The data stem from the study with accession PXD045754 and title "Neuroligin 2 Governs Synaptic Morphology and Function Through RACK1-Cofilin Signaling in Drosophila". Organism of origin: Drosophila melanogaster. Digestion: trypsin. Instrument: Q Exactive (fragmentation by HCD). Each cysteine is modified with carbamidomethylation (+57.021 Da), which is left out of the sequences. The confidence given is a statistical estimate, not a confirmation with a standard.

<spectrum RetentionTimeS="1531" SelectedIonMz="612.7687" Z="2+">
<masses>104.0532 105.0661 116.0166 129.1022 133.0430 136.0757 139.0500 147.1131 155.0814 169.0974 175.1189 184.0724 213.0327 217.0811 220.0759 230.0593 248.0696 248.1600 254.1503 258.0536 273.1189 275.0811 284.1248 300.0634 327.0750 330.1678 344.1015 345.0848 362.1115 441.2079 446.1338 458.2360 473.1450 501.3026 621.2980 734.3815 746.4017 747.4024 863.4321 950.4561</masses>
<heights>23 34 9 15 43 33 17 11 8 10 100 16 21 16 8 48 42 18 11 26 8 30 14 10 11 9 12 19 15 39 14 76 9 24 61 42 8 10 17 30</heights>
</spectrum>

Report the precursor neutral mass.
Multiplying (m/z − 1.00728) by 2 gives a neutral mass of 1223.523 Da.

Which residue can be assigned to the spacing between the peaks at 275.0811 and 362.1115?
The spacing comes out at 87.0304. That corresponds to serine (S), residue mass 87.0320.

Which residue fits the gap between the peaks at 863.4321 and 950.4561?
It works out to 87.0240, which fits serine (S) (residue mass 87.0320).

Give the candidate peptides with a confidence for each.
CNSEIYPADR
Match confidence: very high, 99%
Alternatives: n/a

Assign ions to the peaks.
a1 at 133.0430; imm Y at 136.0757; int. PA at 169.0974; y1 at 175.1189; int. SE at 217.0811; b2-17 at 258.0536; y2-17 at 273.1189; b2 at 275.0811; int. PAD at 284.1248; int. SEI at 330.1678; b3-18 at 344.1015; b3-17 at 345.0848; b3 at 362.1115; y4-17 at 441.2079; y4 at 458.2360; b4-18 at 473.1450; y5 at 621.2980; y6 at 734.3815; y7 at 863.4321; y8 at 950.4561

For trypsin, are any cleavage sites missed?
None present.